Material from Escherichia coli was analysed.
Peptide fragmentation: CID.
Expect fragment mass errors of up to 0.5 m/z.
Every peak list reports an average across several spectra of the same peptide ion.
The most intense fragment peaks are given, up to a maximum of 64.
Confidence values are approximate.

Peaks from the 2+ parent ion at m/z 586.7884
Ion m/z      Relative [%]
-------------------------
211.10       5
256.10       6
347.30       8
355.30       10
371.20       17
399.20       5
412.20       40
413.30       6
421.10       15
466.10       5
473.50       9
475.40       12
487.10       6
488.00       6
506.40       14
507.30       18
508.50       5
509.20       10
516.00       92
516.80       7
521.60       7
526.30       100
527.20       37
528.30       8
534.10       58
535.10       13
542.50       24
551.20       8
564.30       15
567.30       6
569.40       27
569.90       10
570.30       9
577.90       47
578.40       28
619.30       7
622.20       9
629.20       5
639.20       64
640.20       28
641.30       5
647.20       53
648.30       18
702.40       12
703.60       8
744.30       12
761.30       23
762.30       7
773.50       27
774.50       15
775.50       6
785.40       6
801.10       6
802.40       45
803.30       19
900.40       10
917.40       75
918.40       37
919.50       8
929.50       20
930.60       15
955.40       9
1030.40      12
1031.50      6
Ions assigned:
  355.30 y3 +HQA
  412.20 y4 +G
  526.30 y5 +N
  639.20 y6 +I
  802.40 y7 +Y
  917.40 y8 +D
  1030.40 y9 +I
  516.00 y9(2+)
  551.20 y10(2+) +A
  256.10 b3 +AAI
  371.20 b4 +D
  534.10 b5 +Y
  647.20 b6 +I
  761.30 b7 +N
  955.40 b9 +GH
  509.20 y5-NH3
  622.20 y6-NH3
  785.40 y7-NH3
  900.40 y8-NH3
  629.20 b6-H2O
  744.30 b7-NH3
  619.30 a6
  542.50 b10(2+) or y10-H2O(2+)
  577.90 precursor-H2O(2+)
  413.30 y4+i
  527.20 y5+i
  535.10 b5+i
  640.20 y6+i
  648.30 b6+i
  762.30 b7+i
  803.30 y7+i
  918.40 y8+i
  1031.50 y9+i
Call: AAIDYINGHQA
Match confidence: confident
Not ruled out: nothing close
Modified residues: none
Monoisotopic mass: 1171.5622 Da
Matched intensity: 73%
Cleavages seen: 9 of 10
Order taken from the database: Q10-A11